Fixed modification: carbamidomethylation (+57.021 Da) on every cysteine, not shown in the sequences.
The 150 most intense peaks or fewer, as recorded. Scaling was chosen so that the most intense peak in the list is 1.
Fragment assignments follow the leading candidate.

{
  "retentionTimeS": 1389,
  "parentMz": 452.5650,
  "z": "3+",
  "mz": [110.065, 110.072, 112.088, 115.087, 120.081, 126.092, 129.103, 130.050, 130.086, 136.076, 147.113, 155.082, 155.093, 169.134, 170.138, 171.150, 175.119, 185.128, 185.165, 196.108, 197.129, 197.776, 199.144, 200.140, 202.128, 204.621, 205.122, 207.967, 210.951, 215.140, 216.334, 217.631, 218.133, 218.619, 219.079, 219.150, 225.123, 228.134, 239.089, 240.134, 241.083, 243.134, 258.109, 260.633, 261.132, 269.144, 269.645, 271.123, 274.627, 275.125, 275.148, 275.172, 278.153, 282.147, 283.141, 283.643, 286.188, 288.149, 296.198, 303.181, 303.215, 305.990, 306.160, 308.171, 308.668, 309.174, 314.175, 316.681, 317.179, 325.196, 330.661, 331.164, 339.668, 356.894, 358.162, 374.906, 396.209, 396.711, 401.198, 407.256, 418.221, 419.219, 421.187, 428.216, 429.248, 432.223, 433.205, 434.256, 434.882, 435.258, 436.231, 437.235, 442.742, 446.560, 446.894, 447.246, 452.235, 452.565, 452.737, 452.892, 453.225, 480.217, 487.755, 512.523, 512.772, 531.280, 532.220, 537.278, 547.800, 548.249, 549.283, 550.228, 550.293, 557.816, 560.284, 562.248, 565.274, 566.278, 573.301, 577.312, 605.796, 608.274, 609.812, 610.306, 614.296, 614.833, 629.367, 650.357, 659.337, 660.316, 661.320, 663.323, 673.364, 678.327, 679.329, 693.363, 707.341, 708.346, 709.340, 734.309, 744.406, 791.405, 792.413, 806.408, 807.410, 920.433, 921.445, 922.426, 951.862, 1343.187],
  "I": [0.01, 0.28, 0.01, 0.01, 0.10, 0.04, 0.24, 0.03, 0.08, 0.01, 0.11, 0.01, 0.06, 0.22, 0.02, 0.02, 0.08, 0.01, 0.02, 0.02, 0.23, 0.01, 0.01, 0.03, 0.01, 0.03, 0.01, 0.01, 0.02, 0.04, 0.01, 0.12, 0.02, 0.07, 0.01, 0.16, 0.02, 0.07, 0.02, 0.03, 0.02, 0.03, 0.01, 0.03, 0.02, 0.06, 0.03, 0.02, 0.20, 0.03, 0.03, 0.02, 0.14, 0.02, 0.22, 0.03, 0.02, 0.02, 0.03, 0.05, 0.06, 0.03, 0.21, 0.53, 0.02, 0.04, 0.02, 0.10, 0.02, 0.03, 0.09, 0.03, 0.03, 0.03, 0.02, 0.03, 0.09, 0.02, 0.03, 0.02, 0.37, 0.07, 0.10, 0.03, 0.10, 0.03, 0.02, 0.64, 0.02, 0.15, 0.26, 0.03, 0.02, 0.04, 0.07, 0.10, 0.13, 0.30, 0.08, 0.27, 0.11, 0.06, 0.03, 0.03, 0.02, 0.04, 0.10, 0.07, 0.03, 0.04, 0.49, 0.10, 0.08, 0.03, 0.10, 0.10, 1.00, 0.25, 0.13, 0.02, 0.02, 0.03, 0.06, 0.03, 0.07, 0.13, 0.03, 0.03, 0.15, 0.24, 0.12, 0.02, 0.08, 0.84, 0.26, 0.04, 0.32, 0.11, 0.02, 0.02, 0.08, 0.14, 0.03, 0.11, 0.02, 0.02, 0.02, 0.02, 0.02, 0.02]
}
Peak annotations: y1 +K 147.113; y2 +R 303.215; y3 +M 434.256; y3++ 217.631; y4 +D 549.283; y4++ 275.148; y5 +E 678.327; y5++ 339.668; y6 +L 791.405; y6++ 396.209; b2 +[Acetyl]-HK 308.171; b3 +Q 436.231; b3++ 218.619; b4 +E 565.274; b4++ 283.141; b7 +LED 922.426; y1-H2O 129.103; y1-NH3 130.086; y2-NH3 286.188; y4-H2O 531.280; y5-H2O 660.316; y5-H2O++ 330.661; b3-H2O 418.221; b4-NH3 548.249; b4-NH3++ 274.627; a4 537.278; prec-H2O+++ 446.560; prec-NH3+++ 446.894; prec+++ 452.565; int. EL-CO 215.140; int. EL-H2O 225.123; int. EL 243.134; int. QE 258.109; int. MR 288.149; int. LED 358.162; int. EDMR 532.220; imm H 110.072; imm R-NH3 112.088; y3++ 13C 218.133; b4++ 13C 283.643; b2 13C 309.174; y5-H2O++ 13C 331.164; y6++ 13C 396.711; y3 13C 435.258; b3 13C 437.235; b4 13C 566.278; y5-H2O 13C 661.320; y5 13C 679.329; y6 13C 792.413
Peptide call: [Acetyl]-HKQELEDMRK (near certain)
Formula: C56H94N18O19S | Intensity explained: 58% | Bonds covered: 8 of 9 | From protein: Coiled-coil domain-containing protein 91 (CCDC91, Q7Z6B0) | Position in protein: 195-204 | Species: Homo sapiens | Neutral mass: 1354.673 Da

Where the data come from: organism=Homo sapiens. Proteolytic enzyme: trypsin. Acquired with HCD fragmentation.